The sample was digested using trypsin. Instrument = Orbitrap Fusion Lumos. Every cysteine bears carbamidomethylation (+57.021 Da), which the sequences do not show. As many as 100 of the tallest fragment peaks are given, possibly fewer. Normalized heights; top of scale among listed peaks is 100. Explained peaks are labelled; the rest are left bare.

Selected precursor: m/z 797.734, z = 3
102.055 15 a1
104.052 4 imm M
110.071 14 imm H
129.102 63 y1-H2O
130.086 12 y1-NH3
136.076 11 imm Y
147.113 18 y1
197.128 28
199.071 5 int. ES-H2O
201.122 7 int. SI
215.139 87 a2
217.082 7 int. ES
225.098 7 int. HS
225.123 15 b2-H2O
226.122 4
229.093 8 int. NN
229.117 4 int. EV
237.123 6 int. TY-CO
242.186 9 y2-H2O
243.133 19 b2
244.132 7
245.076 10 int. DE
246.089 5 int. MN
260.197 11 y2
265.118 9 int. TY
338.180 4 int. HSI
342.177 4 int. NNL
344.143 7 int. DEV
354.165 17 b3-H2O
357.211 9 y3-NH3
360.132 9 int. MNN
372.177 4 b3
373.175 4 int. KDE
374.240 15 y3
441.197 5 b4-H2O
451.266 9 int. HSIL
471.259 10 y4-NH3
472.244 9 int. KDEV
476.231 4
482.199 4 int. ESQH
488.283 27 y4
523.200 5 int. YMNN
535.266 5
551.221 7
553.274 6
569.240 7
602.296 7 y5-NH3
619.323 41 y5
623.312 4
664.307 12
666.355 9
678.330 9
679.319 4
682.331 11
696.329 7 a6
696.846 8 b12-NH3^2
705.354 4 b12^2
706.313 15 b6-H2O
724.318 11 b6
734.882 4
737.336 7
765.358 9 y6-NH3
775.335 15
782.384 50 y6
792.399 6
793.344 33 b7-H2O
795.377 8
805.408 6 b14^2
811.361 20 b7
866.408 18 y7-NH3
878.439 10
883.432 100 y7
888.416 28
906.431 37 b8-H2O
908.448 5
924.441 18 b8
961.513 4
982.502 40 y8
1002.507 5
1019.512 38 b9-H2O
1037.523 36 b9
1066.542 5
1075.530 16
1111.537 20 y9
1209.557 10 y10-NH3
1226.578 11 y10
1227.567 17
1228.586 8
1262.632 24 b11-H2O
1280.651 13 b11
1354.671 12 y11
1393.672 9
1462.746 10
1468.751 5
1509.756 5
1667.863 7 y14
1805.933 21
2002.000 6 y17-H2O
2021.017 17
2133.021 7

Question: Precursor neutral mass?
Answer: 2390.180 Da, found by subtracting 1.00728 from the m/z and multiplying the difference by 3.

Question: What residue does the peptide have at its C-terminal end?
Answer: Lysine [K].

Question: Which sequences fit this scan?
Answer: ELESQHSILKDEVTYMNNLK (confident)

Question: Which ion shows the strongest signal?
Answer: The annotation at m/z 883.432 is y7, which stands for the last 7 residues (TYMNNLK), charge 1+.

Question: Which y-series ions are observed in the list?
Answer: y1, y2, y3, y4, y5, y6, y7, y8, y9, y10, y11 and y14.

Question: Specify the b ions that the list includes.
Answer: b2, b3, b6, b7, b8, b9, b11, b12 and b14.

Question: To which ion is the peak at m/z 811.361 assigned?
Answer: m/z 811.361 is due to b7, that is, the first 7 residues (ELESQHS), charge 1+.